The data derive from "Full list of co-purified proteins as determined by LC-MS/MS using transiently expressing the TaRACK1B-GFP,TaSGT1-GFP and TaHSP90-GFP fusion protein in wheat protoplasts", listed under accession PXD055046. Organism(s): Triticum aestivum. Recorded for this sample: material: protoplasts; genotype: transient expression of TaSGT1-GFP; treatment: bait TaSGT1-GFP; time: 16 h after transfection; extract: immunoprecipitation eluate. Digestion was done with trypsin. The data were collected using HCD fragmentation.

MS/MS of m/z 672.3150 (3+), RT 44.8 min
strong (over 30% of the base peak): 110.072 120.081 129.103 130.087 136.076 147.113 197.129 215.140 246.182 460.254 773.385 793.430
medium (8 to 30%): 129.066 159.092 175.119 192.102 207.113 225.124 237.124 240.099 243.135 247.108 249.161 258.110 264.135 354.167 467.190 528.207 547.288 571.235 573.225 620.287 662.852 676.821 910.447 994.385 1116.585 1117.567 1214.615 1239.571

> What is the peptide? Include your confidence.
  ELEQYIAEEHPEWDVK (almost certain)

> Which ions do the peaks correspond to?
a2	215.140
imm Y	136.076
y1	147.113
y1-H2O	129.103
y2	246.182
y6	773.385
imm H	110.072
y1-NH3	130.087
internal EQ-H2O	240.099
b2-H2O	225.124
internal EQ	258.110
y10	1239.571
y10++	620.287
b2	243.135
internal PEWD	528.207
imm W	159.092
b3-H2O	354.167
internal AEEH	467.190
y4	547.288
y7	910.447
y11++	676.821

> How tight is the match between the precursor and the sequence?
Theoretical m/z 672.3179; mass error -4.4 ppm.

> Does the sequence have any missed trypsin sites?
It has none.

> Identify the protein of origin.
PCI domain-containing protein (CFC21_056459, A0A9R1GHC7), residues 214 to 229; it is shared, with other genes numbering 1.